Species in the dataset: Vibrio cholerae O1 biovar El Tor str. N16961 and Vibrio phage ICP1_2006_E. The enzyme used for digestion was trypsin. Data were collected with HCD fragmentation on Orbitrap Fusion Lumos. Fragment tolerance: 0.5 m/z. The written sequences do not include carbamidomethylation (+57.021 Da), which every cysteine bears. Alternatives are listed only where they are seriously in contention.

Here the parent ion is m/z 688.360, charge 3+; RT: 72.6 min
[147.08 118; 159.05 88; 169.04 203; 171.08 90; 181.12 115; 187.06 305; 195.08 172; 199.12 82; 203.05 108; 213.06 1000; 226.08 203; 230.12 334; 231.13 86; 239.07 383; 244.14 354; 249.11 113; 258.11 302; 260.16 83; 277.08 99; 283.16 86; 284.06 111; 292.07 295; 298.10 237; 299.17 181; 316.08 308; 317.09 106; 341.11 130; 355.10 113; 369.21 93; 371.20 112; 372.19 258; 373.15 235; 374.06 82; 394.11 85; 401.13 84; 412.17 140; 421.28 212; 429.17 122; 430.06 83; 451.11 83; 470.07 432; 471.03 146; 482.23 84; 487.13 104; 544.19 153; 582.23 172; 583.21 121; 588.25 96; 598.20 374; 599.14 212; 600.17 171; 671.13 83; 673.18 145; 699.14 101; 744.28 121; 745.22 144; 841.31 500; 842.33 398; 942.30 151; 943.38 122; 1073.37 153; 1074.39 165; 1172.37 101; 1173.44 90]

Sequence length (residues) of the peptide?
Length: 19 residues.

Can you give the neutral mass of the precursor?
2062.058 Da, the result of (m/z minus 1.00728) times 3.

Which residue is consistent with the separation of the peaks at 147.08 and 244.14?
The gap is 97.06, which matches proline (P), residue mass 97.05.

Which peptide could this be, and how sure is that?
TQSGLLYQVMTPAEGDKPK
Match confidence: 98%

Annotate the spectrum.
b2-17	213.06
y8	841.31
b5-17 or y4-17	470.07
y2	244.14
b2	230.12
y3	372.19
y8^2	421.28
y2-18	226.08
b6-18	582.23
y10	1073.37
y5	544.19
y9	942.30
y6	673.18
b7-18	745.22
y7	744.28
y1	147.08
y3-17	355.10
y4 or b5	487.13
y11	1172.37
y11 iso1	1173.44

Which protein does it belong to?
Peptidyl-prolyl cis-trans isomerase (VC_0354, Q9KV04, Vibrio cholerae), residues 147 to 165.

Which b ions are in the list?
b2.

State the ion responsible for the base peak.
That peak, m/z 213.06, is b2-17: the first 2 residues (TQ), charge 1+ after loss of ammonia.

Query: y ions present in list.
y1, y2, y3, y5, y6, y7, y8, y9, y10 and y11.